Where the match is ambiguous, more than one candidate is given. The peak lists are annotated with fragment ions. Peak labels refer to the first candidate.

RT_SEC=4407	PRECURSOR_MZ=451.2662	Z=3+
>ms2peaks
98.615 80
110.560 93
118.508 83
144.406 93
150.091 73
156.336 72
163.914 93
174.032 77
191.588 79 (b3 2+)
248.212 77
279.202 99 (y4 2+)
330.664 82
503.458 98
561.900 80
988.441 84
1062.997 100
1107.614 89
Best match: [+42.0106]-THTQALTLLRR
Match confidence: 0.60

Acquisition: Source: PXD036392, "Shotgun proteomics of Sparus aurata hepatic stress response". In terms of species, the sample is from Sparus aurata. Digested with trypsin. Data acquired on Q Exactive.